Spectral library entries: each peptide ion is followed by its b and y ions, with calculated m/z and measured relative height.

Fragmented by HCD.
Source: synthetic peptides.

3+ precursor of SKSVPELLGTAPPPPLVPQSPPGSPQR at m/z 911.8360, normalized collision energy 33
175.1190	52	y1
216.1343	45	b2
244.1348	19	y4 2+
303.1663	13	b3
321.1719	35	y6 2+
369.6983	147	y7 2+
400.2303	56	y3
402.2347	57	b4
413.2143	13	y8 2+
477.2436	11	y9 2+
487.2623	27	y4
499.2875	17	b5
525.7700	217	y10 2+
544.2838	17	y5
575.3042	19	y11 2+
590.8323	21	b12 2+
628.3301	12	b6
639.3586	31	b13 2+
641.3365	140	y6
680.3726	29	y13 2+
687.8850	26	b14 2+
728.8990	162	y14 2+
736.4114	13	b15 2+
738.3893	439	y7
741.4141	29	b7
777.4254	102	y15 2+
825.4213	380	y8
825.9517	167	y16 2+
854.4982	28	b8
953.4799	69	y9
1012.5673	28	b10
1050.5327	999	y10
1083.6045	165	b11
1149.6011	90	y11
1166.6366	14	y23 2+
1180.6572	33	b12
1259.6869	16	y25 2+
1262.6852	21	y12
1359.7379	118	y13
1456.7906	100	y14
1553.8435	38	y15
1650.8962	13	y16
1683.9680	21	b17

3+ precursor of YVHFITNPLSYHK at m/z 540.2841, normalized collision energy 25
147.1128	32	y1
263.1390	73	b2
267.6372	10	y4 2+
284.1717	88	y2
330.6788	15	b5 2+
372.7056	838	y6 2+
381.2027	51	b6 2+
400.1979	170	b3
429.7271	152	y7 2+
438.2242	192	b7 2+
447.2350	142	y3
480.2509	49	y8 2+
486.7505	284	b8 2+
534.2671	999	y4
536.7929	19	y9 2+
543.2925	19	b9 2+
547.2664	131	b4
610.3271	177	y10 2+
647.3511	190	y5
660.3504	145	b5
678.8566	466	y11 2+
744.4039	576	y6
761.3981	133	b6
858.4468	121	y7
875.4410	580	b7
959.4945	46	y8
1072.5786	18	y9

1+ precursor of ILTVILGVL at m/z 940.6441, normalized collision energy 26
328.2231	179	b3
427.2915	999	b4
514.3599	178	y5
540.3755	527	b5
710.4811	194	b7
809.5495	649	b8

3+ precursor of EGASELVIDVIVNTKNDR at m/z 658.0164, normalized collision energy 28
175.1190	48	y1
187.0713	98	b2
258.1085	61	b3
290.1459	4	y2
345.1405	30	b4
374.1908	21	y6 2+
404.1888	28	y3
423.7250	45	y7 2+
474.1831	30	b5
480.2671	93	y8 2+
529.8013	109	y9 2+
532.2838	28	y4
587.3148	305	y10 2+
633.3315	47	y5
643.8568	916	y11 2+
686.3356	21	b7
693.3910	999	y12 2+
747.3744	153	y6
749.9330	817	y13 2+
814.4543	259	y14 2+
846.4428	212	y7
857.9703	281	y15 2+
893.4889	83	y16 2+
914.4465	7	b9
921.9996	60	y17 2+
959.5269	140	y8
1058.5953	42	y9
1173.6222	88	y10
1286.7063	58	y11

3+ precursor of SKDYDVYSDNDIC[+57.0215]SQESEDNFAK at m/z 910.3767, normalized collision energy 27
147.1128	128	y1
216.1343	91	b2
218.1499	192	y2
331.1612	64	b3
365.2183	124	y3
479.2613	195	y4
494.2245	119	b4
534.2357	60	y9 2+
577.7516	80	y10 2+
594.2882	239	y5
609.2515	218	b5
651.7596	284	b11 2+
657.7670	320	y11 2+
708.3199	720	b6
714.3090	52	y12 2+
723.3308	244	y6
771.8224	14	y13 2+
788.3170	51	b13 2+
810.3629	999	y7
831.8331	44	b14 2+
871.3832	442	b7
895.8623	15	b15 2+
929.8734	58	y16 2+
939.4054	793	y8
958.4153	133	b8
960.3836	67	b16 2+
1003.8997	16	b17 2+
1011.4051	112	y17 2+
1067.4640	289	y9
1073.4421	118	b9
1154.4960	832	y10
1187.4851	61	b10
1256.4901	23	b21 2+
1257.4979	19	y21 2+
1302.5121	593	b11
1314.5266	956	y11
1415.5962	368	b12
1427.6107	75	y12
1542.6377	25	y13
1575.6268	81	b13
1662.6588	29	b14

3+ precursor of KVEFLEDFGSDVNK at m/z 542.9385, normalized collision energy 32
147.1128	59	y1
228.1707	32	b2
238.1292	1	y4 2+
261.1557	367	y2
281.6452	23	y5 2+
309.1865	11	b5 2+
310.1559	7	y6 2+
357.2133	133	b3
360.2242	175	y3
373.7078	11	b6 2+
383.6901	75	y7 2+
431.2213	7	b7 2+
475.2511	155	y4
504.2816	315	b4
533.2662	2	b9 2+
562.2831	257	y5
617.3657	372	b5
619.3046	999	y6
746.4083	118	b6
766.3730	170	y7
861.4352	484	b7
881.4000	143	y8
1008.5037	9	b8
1010.4425	24	y9
1065.5251	6	b9
1123.5266	2	y10
1267.5841	7	b11

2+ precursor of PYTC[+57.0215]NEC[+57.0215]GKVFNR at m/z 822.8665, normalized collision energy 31
175.1190	220	y1
261.1234	550	b2
289.1619	180	y2
362.1711	291	b3
436.2303	613	y3
522.2017	118	b4
535.2987	343	y4
562.2693	39	y9 2+
636.2446	36	b5
642.2846	326	y10 2+
663.3937	78	y5
692.8085	999	y11 2+
720.4152	385	y6
735.8107	24	b12 2+
774.3401	687	y12 2+
880.4458	679	y7
1009.4884	333	y8
1110.4343	102	b9
1123.5312	527	y9
1209.5027	95	b10
1283.5620	563	y10
1356.5712	34	b11
1384.6096	703	y11
1470.6140	37	b12
1547.6730	147	y12

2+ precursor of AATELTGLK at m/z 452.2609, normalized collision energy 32
143.0815	455	b2
147.1128	187	y1
244.1292	73	b3
260.1969	58	y2
317.2183	248	y3
373.1718	11	b4
381.2238	79	y7 2+
418.2660	413	y4
531.3501	759	y5
660.3926	554	y6
761.4404	999	y7
832.4775	145	y8

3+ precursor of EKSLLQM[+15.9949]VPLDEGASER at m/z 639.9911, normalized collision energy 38
175.1190	345	y1
258.1448	74	b2
304.1616	17	y2
350.2054	21	b6 2+
391.1936	92	y3
458.2609	24	b4
462.2307	57	y4
487.2329	100	y9 2+
519.2521	396	y5
648.2947	484	y6
699.4036	72	b6
763.3217	539	y7
846.4390	23	b7
876.4058	215	y8
973.4585	999	y9
1072.5270	30	y10

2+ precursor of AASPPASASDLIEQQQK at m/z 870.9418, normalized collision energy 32
143.0815	28	b2
147.1128	24	y1
230.1135	28	b3
275.1714	34	y2
327.1663	20	b4
403.2299	27	y3
424.2191	32	b5
495.2562	19	b6
531.2885	57	y4
582.2882	22	b7
653.3253	11	b8
660.3311	111	y5
707.8622	97	y13 2+
740.3574	13	b9
756.3887	999	y14 2+
773.4152	53	y6
799.9047	21	y15 2+
835.4232	2	y16 2+
886.4993	54	y7
968.4683	6	b11
1001.5262	30	y8
1081.5524	6	b12
1088.5582	74	y9
1159.5953	55	y10
1210.5950	2	b13
1246.6273	80	y11
1317.6644	46	y12
1414.7173	164	y13
1511.7700	20	y14
1598.8020	3	y15

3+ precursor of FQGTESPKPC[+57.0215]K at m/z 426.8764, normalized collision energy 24
147.1128	61	y1
276.1343	101	b2
404.1962	33	y3
423.2129	40	y7 2+
502.2475	999	y9 2+
566.2768	141	y10 2+
629.3439	64	y5
716.3760	39	y6
845.4186	41	y7

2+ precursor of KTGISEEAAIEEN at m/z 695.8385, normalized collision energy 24
133.0608	549	y1
262.1034	337	y2
373.1900	25	b7 2+
391.1460	346	y3
400.2554	112	b4
444.2271	61	b9 2+
487.2875	29	b5
500.7691	128	b10 2+
504.2300	132	y4
565.2904	228	b11 2+
575.2672	88	y5
616.3301	88	b6
629.8117	240	b12 2+
646.3043	65	y6
745.3727	94	b7
775.3469	25	y7
816.4098	216	b8
887.4469	560	b9
991.4214	25	y9
1000.5309	999	b10
1129.5735	629	b11
1258.6161	274	b12

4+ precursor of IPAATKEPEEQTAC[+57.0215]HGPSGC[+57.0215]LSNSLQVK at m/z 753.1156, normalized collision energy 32
147.1128	344	y1
211.1441	504	b2
244.1656	74	y4 2+
246.1812	401	y2
282.1812	101	b3
353.2183	45	b4
374.2398	205	y3
444.7611	40	y8 2+
454.2660	35	b5
487.3239	195	y4
524.7764	48	y9 2+
533.7744	53	b10 2+
574.2701	53	b16 3+
574.3559	269	y5
582.3610	54	b6
597.8037	37	b11 2+
645.3295	212	y12 2+
648.3275	39	b12 2+
673.8403	343	y13 2+
688.3988	476	y6
691.6545	30	y19 3+
707.9825	124	b20 3+
711.4036	70	b7
742.3698	235	y14 2+
767.0196	255	y21 3+
774.6878	32	b22 3+
775.4308	872	y7
822.3851	187	y15 2+
832.3909	66	b15 2+
841.7128	57	b24 3+
852.7321	115	y23 3+
857.9036	242	y16 2+
860.9016	42	b16 2+
879.4075	42	b25 3+
886.4147	215	y24 3+
888.5149	315	y8
908.4274	497	y17 2+
909.4280	268	b17 2+
910.0937	514	y25 3+
922.0937	51	b26 3+
933.7727	999	y26 3+
937.4989	58	b9
966.1237	760	y27 3+
972.4567	179	y18 2+
981.4547	55	b19 2+
1036.9780	213	y19 2+
1048.5455	124	y9
1061.4701	224	b20 2+
1101.4994	55	y20 2+
1105.5670	176	y10
1150.0258	883	y21 2+
1192.5990	117	y11
1214.5470	253	y22 2+
1262.0656	41	b24 2+
1278.5945	101	y23 2+
1289.6519	209	y12
1346.6732	187	y13
1483.7322	40	y14

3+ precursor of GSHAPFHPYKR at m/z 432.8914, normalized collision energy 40
145.0608	40	b2
175.1190	564	y1
282.1197	279	b3
282.1686	185	y4 2+
303.2139	151	y2
350.6981	93	y5 2+
353.1568	231	b4
466.2773	323	y3
472.7587	49	y7 2+
563.3300	999	y4
597.2780	54	b6
700.3889	128	y5
944.5101	66	y7